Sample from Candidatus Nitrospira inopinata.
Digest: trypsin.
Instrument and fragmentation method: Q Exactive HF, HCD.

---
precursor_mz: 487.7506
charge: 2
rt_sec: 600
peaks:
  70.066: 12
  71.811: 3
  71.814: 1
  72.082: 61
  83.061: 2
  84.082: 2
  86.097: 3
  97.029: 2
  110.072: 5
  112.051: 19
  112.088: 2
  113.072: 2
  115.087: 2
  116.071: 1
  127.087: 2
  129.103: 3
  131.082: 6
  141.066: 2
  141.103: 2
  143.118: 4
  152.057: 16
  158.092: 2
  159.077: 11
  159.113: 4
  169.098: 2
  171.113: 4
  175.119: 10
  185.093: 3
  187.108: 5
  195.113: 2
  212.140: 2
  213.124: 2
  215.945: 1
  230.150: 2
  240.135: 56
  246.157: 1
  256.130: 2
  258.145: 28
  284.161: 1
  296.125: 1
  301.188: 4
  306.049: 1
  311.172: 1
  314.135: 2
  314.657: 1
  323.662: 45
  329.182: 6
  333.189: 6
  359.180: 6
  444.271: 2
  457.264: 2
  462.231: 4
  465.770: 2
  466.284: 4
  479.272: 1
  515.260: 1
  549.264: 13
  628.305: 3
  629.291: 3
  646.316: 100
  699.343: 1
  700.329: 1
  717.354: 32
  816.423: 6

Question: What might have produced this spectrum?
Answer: ASVAPSESAR (prob. 99%)

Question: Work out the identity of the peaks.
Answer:
175.119 → y1
246.157 → y2
333.189 → y3
462.231 → y4
549.264 → y5
646.316 → y6
323.662 → y6^2+
717.354 → y7
359.180 → y7^2+
816.423 → y8
159.077 → b2
258.145 → b3
329.182 → b4
158.092 → y1-NH3
628.305 → y6-H2O
629.291 → y6-NH3
314.657 → y6-H2O^2+
699.343 → y7-H2O
700.329 → y7-NH3
141.066 → b2-H2O
240.135 → b3-H2O
311.172 → b4-H2O
131.082 → a2
230.150 → a3
301.188 → a4
141.103 → int AP-CO
143.118 → int VA-CO
159.113 → int SV-CO
169.098 → int AP
171.113 → int VA
185.093 → int PS
187.108 → int SV
256.130 → int APS
296.125 → int PSE-H2O
314.135 → int PSE
70.066 → immonium P
72.082 → immonium V
112.088 → immonium R-NH3

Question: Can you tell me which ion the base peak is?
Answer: m/z 646.316, ion y6, the last 6 residues (PSESAR), charge 1+.

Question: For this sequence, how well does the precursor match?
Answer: Since the calculated m/z is 487.7487, the error works out to +3.9 ppm.